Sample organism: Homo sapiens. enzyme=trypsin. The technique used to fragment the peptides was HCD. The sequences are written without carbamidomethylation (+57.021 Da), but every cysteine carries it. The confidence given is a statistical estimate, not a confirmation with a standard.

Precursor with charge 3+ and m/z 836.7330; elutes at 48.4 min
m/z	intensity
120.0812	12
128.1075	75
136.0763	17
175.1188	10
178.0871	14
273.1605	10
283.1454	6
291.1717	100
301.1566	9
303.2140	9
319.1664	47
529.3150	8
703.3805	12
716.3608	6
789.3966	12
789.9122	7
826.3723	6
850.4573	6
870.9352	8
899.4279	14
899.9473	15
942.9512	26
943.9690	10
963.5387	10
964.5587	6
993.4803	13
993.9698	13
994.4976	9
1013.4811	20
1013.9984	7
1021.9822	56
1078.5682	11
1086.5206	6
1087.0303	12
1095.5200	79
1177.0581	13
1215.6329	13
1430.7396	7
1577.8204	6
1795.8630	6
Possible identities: {"[Acetyl]-LYFGTSGYFSQHDLFSSPEKR": "99%"}
Mods: acetylation on the N-terminus | Molecular formula: C116H162N28O35 | Precursor mass error: +0.6 ppm | Cleavages seen: 17 of 20 | From protein: Thyroglobulin (TG, P01266) | Location: 375-395 | Organism: Homo sapiens | Order not shown by the fragments: S10-Q11, P18-E19
Annotation: 291.1717 is a2, 1095.5200 is y19^2+, 128.1075 is a1, 1021.9822 is y18^2+, 319.1664 is b2, 942.9512 is y16^2+, 1013.4811 is y18-NH3^2+, 136.0763 is imm(Y), 899.4279 is y15^2+, 1177.0581 is y20^2+, 1215.6329 is y10, 993.4803 is y17^2+, 703.3805 is y6, 1087.0303 is y19-NH3^2+, 789.3966 is y13^2+, 120.0812 is imm(F), 1078.5682 is y9, 963.5387 is y8, 175.1188 is y1, 301.1566 is b2-H2O, 303.2140 is y2, 529.3150 is y4, 870.9352 is y14^2+, 1430.7396 is y12, 850.4573 is y7, 1086.5206 is y19-H2O^2+